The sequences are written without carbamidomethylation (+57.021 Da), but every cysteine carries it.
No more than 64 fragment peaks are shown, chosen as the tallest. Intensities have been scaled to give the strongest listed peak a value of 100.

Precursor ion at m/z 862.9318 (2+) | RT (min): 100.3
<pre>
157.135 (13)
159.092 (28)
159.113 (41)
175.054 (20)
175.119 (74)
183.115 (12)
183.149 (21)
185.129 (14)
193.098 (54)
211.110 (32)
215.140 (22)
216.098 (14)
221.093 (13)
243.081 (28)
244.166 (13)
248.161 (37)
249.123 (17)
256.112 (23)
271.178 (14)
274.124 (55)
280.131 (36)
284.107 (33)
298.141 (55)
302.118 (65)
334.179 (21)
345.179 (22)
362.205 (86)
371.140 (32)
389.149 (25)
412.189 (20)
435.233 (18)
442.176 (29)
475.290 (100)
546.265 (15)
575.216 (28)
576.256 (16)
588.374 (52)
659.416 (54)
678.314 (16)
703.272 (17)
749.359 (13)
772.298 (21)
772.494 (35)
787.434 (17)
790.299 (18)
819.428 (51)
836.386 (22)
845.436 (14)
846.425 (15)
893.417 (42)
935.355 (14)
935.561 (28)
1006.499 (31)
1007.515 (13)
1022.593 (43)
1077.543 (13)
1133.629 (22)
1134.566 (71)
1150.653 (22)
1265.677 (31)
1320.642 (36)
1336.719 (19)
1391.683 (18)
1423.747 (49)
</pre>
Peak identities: 175.119 [y1+ +R] | 678.314 [y5+] | 749.359 [y6+ +A] | 836.386 [y7+ +S] | 893.417 [y8+ +G] | 1006.499 [y9+ +L] | 1077.543 [y10+ +A] | 1134.566 [y11+ +G] | 1320.642 [y12+ +W] | 1391.683 [y13+ +A] | 221.093 [b2+ +YG] | 334.179 [b3+ +I] | 271.178 [y2-NH3+] | 193.098 [a2+] | 216.098 [internal GSA] | 159.092 [immonium W]
Rank 1: YGIAWGALGSAETCLR
Conf.: 0.90
Modified residues: only the fixed ones
Elemental formula: C76H117N21O23S
Calculated monoisotopic mass: 1723.8352 Da
Mass error: +8.0 ppm
Bond coverage: 11 of 15
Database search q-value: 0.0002
Residues the ladder does not order: Y1-G2, E12-L15

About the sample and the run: The specimen is from Bombyx mori. Sample details: material: whole animal; time: pupa, day 3 post-pupation; stage: pupa. The digestion used trypsin. Fragmentation: HCD; instrument: Orbitrap Exploris 480.